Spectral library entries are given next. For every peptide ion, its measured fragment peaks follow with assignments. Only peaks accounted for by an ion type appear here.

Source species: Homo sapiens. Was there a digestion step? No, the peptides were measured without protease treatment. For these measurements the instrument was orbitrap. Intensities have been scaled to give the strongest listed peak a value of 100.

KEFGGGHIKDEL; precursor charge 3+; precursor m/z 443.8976
	120.081 <100> immonium F
	132.102 <51> y1
	240.135 <22> b2-H2O
	241.118 <12> b2-NH3
	243.135 <24> y2-H2O
	252.110 <10> int. GGH
	309.132 <24> int. GGGH
	348.660 <7> b7-NH3²⁺
	357.174 <8> b7²⁺
	486.258 <9> y4-H2O
	504.268 <43> y4
	535.277 <6> b10²⁺
	559.253 <8> b6-NH3
	576.279 <12> b6
	617.352 <14> y5
	685.345 <20> a7
	696.313 <10> b7-NH3
	713.340 <20> b7
	754.412 <17> y6
	925.476 <52> y9
	1072.546 <14> y10
Match probability: 0.99

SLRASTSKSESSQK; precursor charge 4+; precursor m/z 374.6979
	129.103 <100> y1-H2O
	130.087 <15> y1-NH3
	147.113 <16> y1
	161.093 <4> int. ST-CO
	171.077 <4> int. ST-H2O
	173.129 <43> a2
	179.116 <8> b3²⁺
	189.088 <7> int. ST
	199.072 <3> int. SE-H2O
	216.099 <3> int. SQ
	216.135 <8> int. SK
	217.083 <8> int. SE
	257.161 <5> y2-H2O
	270.193 <5> int. LR
	275.172 <4> y2
	304.115 <3> int. SES
	357.225 <13> b3
	362.205 <8> y3
	400.267 <5> a4
	428.263 <9> b4
	432.210 <4> y4-NH3
	449.237 <15> y4
	515.297 <6> b5
	560.270 <4> y5-H2O
	578.279 <8> y5
	588.349 <7> a6
	598.331 <6> b6-H2O
	616.343 <13> b6
	647.302 <5> y6-H2O
	648.287 <4> y6-NH3
	665.311 <42> y6
	703.376 <4> b7
	793.410 <12> y7
	813.460 <4> b8-H2O
	831.473 <7> b8
	880.440 <11> y8
	1277.649 <6> y12-H2O
	1295.658 <7> y12
	1390.730 <6> y13-H2O
	1408.737 <8> y13
Match probability: 0.99

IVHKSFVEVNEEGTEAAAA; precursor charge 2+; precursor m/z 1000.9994
	120.081 <17> immonium F
	141.066 <14> int. GT-H2O
	143.082 <25> y2-H2O
	159.077 <13> int. GT
	161.092 <36> y2
	185.165 <26> a2
	201.088 <29> int. EA
	201.124 <13> int. VE-CO
	213.088 <15> int. TE-H2O
	214.120 <19> y3-H2O
	216.099 <21> int. NE-CO
	226.083 <14> int. NE-H2O
	229.119 <19> int. VE
	231.099 <28> int. TE
	244.094 <47> int. NE
	259.094 <12> int. EE
	266.162 <51> int. HK
	270.110 <28> int. EGT-H2O
	288.121 <14> int. EGT
	302.136 <19> int. TEA
	325.152 <20> int. EVN-H2O
	343.162 <18> int. EVN
	350.220 <92> b3
	373.137 <21> int. NEE
	430.157 <12> int. NEEG
	472.206 <16> int. EVNE
	478.315 <39> b4
	565.349 <20> b5
	633.338 <16> b11-NH3²⁺
	694.406 <15> b6-H2O
	712.413 <17> b6
	734.883 <14> b13²⁺
	811.486 <81> b7
	922.525 <15> b8-H2O
	940.532 <82> b8
	1021.588 <14> b9-H2O
	1039.598 <100> b9
	1153.642 <99> b10
	1282.678 <67> b11
	1411.730 <78> b12
	1551.785 <74> b14-H2O
	1680.833 <35> b15-H2O
Match probability: 0.99